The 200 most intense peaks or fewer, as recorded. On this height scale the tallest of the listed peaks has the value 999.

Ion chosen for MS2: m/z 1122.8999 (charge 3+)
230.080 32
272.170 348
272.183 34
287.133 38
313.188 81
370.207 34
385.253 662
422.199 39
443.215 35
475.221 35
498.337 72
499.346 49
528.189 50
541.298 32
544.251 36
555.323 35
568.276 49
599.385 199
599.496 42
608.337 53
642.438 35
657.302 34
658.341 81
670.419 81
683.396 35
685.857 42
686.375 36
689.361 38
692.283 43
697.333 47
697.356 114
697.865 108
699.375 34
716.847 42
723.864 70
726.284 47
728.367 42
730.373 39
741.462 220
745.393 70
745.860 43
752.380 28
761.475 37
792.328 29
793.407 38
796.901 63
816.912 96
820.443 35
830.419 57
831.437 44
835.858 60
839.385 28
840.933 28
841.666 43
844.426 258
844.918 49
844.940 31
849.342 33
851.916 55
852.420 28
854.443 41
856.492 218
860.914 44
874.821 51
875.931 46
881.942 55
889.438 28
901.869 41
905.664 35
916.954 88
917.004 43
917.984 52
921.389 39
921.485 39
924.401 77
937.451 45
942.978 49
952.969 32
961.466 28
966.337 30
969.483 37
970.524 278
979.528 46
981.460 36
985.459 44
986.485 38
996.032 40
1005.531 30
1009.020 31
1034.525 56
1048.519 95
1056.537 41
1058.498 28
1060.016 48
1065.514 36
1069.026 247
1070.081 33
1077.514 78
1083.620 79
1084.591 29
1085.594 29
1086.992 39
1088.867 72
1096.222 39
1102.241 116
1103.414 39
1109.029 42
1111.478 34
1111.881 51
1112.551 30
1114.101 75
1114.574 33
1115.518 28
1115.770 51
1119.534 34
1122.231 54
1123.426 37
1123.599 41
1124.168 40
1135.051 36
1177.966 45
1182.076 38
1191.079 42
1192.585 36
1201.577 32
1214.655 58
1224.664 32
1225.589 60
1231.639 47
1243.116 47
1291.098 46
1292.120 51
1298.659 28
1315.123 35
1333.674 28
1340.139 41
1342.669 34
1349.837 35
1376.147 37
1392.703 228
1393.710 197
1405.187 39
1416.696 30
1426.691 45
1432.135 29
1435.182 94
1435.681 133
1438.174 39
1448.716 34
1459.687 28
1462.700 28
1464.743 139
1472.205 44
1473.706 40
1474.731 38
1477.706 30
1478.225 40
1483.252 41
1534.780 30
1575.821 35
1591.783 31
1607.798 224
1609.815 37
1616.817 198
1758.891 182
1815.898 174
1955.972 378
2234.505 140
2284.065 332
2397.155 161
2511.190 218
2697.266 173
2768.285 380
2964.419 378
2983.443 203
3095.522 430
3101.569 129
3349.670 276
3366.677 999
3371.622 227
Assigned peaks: 272.17 (y2 +PR), 385.25 (y3 +L), 498.34 (y4 +I), 599.39 (y5 +T), 670.42 (y6 +A), 741.46 (y7 +A), 856.49 (y8 +D), 970.52 (y9 +N), 1083.62 (y10 +I), 697.36 (y12++ +YM[Oxidation]), 1464.74 (y13 +A), 875.93 (y17++), 1591.78 (y29++), 313.19 (b3 +ALQ), 541.30 (b5 +LD), 658.34 (b11++), 723.86 (b12++ +M), 1616.82 (b14 +IG), 844.43 (b15++ +A), 1758.89 (b16 +A), 1815.90 (b17 +G), 1069.03 (b20++ +SAY), 2284.07 (b21 +M[Oxidation]), 2397.16 (b22 +I), 2511.19 (b23 +N), 2697.27 (b25 +DA), 2768.29 (b26 +A), 1435.18 (b27++ +T), 3095.52 (b29 +IL), 1534.78 (y14-NH3), 1405.19 (y26-NH3++), 1462.70 (y27-NH3++), 986.49 (b8-H2O), 1298.66 (b11-NH3), 942.98 (b18-H2O++), 1955.97 (b19-H2O), 1060.02 (b20-H2O++), 1340.14 (b25-H2O++), 1376.15 (b26-NH3++), 1426.69 (b27-NH3++), 2964.42 (b28-H2O), 3366.68 (precursor), 287.13 (internal-AAGS), 1435.68 (b27++ iso1)
Match: ALQLDYYHTPLMIGAAGSAYM[Oxidation]INDAATILPR - 99%
PTMs: oxidation on M21
Elemental formula: C151H236N38O45S2
Monoisotopic mass: 3365.6788 Da
Share of listed intensity explained: 53%
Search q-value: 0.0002
Measured neutral mass: 3365.678 Da
Stretches of unproven order: A1-L2, L4-D5, Y6-L11, I13-G14, P30-R31

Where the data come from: Digested with trypsin. The measurements were made on timsTOF Pro.